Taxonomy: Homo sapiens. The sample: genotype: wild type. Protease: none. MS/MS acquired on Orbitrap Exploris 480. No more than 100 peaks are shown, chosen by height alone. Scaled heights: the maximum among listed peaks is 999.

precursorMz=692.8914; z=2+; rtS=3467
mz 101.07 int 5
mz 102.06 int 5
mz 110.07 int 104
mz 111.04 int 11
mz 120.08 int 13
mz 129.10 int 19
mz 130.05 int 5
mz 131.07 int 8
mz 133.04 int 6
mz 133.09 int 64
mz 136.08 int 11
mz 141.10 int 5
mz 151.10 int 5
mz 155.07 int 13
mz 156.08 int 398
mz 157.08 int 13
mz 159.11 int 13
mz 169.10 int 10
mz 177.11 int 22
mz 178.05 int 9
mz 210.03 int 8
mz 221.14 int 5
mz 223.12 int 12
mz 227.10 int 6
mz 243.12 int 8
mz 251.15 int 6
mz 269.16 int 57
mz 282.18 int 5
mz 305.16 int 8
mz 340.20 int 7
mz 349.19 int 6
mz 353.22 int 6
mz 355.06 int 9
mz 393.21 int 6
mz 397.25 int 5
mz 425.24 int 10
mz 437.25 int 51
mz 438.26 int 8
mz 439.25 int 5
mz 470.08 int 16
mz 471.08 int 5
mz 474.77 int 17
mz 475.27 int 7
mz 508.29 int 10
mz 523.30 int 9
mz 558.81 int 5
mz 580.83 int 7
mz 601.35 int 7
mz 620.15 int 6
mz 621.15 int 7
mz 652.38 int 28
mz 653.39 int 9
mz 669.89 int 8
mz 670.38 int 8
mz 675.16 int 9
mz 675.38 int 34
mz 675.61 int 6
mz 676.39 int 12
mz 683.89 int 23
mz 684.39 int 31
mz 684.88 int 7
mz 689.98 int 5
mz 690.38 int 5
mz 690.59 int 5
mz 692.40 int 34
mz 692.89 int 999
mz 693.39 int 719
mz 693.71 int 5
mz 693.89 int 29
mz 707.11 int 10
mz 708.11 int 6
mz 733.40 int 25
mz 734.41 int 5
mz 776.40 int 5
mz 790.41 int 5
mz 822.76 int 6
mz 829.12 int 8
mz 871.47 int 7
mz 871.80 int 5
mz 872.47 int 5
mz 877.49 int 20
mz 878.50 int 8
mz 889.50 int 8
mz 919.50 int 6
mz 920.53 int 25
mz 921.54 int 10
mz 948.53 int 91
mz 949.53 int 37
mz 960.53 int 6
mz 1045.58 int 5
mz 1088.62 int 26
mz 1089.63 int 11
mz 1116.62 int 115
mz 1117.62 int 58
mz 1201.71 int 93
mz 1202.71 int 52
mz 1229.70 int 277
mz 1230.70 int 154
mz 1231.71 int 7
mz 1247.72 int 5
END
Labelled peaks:
ion	m/z
y1 +H	156.08
y2 +L	269.16
y3 +A	340.20
y4 +P	437.25
y5 +A	508.29
y7 +PQ	733.40
y8 +R	889.50
y9 +A	960.53
y11(2+) +SL	580.83
b4	425.24
b6 +AR	652.38
b8 +PQ	877.49
b8(2+)	439.25
b9 +A	948.53
b9(2+)	474.77
b10 +P	1045.58
b10(2+)	523.30
b11 +A	1116.62
b11(2+)	558.81
b12 +L	1229.70
y2-H2O	251.15
a4	397.25
a9	920.53
a11	1088.62
a12	1201.71
parent-H2O(2+)	683.89
parent(2+)	692.89
internal AP-CO	141.10
internal AP	169.10
internal PAL	282.18
internal APAL	353.22
Imm-Q	101.07
Imm-H	110.07
y1 isotope	157.08
y4 isotope	438.26
b9(2+) isotope	475.27
b6 isotope	653.39
parent-H2O(2+) isotope	684.39
parent-H2O(2+) 2nd isotope	684.88
parent(2+) isotope	693.39
y7 isotope	734.41
b8 isotope	878.50
b9 isotope	949.53
a11 isotope	1089.63
b11 isotope	1117.62
a12 isotope	1202.71
b12 isotope	1230.70
b12 2nd isotope	1231.71
Putative peptide: (-17.03)-QLSLARPQAPALH (near certain)
Mods: cyclisation to pyroglutamate on the N-terminus
Formula: C62H101N19O17
Theoretical neutral mass: 1383.7623 Da
Share of listed intensity explained: 87%
Bond coverage: 9 of 12
Observed mass: 1383.768 Da